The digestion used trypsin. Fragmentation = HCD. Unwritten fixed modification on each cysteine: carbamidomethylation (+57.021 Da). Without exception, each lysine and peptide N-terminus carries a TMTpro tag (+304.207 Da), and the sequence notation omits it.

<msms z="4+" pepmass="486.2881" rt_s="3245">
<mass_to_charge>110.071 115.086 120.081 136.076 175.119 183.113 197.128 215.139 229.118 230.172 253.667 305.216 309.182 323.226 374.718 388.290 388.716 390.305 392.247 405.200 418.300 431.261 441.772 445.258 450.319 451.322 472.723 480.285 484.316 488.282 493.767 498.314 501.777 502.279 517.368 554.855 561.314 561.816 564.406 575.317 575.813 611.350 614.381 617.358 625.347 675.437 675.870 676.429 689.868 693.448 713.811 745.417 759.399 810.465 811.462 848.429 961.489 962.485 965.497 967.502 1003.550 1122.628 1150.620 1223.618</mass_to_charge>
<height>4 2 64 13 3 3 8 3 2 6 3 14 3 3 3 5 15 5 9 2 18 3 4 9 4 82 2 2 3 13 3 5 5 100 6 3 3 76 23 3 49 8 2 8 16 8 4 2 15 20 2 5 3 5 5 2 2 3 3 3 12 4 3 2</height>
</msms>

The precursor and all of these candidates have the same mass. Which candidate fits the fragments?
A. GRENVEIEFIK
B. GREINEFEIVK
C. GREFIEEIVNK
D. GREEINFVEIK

(D)
Counting the matched b and y ions gives 3 for A, 5 for B, 1 for C and 11 for D.

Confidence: very strong, 99%
Peak labels: 120.081 (Imm-F) | 229.118 (int(VE)) | 305.216 (tag ion) | 388.716 (b4^2) | 445.258 (b5^2) | 451.322 (y1) | 493.767 (b6-NH3^2) | 502.279 (b6^2) | 564.406 (y2) | 575.813 (b7^2) | 625.347 (b8^2) | 675.437 (y3-H2O) | 689.868 (b9^2) | 693.448 (y3) | 759.399 (b4-NH3) | 1003.550 (b6) | 1122.628 (a7) | 1150.620 (b7)